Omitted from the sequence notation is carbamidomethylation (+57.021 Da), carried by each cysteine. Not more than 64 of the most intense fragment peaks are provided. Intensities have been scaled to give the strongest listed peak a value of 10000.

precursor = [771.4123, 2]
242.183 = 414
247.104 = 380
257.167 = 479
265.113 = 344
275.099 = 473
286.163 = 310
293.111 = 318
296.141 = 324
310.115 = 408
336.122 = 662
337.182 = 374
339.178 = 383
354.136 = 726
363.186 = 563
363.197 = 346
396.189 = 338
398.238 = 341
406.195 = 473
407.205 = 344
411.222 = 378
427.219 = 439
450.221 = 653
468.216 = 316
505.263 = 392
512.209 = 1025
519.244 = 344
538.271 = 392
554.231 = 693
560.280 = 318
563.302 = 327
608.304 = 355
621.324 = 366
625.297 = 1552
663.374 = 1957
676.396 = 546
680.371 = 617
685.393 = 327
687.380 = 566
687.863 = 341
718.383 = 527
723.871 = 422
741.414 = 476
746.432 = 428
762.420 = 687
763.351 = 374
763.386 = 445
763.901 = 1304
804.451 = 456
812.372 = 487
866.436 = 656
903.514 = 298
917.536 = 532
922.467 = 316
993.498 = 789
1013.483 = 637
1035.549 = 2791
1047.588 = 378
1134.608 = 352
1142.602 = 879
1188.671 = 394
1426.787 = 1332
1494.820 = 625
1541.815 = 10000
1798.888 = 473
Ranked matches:
1. DTHGTILQLLSTDK, probability 0.99
Molecular formula: C66H112N18O24
Error: +0.2 ppm
Intensity explained: 47%
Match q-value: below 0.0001
Measured neutral mass: 1540.810 Da
Assignments:
precursor 1541.815
y12 2+ 663.374
b6 625.297
y13 1426.787
b5 512.209
b3 354.136
precursor-H2O 2+ 762.420
b8 866.436
y4 450.221
y3 363.186
y6 676.396
y8 917.536
y7 804.451
y11 1188.671
y5 563.302

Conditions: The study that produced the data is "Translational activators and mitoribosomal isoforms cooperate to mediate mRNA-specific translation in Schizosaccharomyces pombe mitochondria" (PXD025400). Species sampled: Schizosaccharomyces pombe 927. Recorded for this sample: material: mitochondria; extract: anti-cMyc immunoprecipitate. Digestion enzyme: trypsin. Run on timsTOF Pro.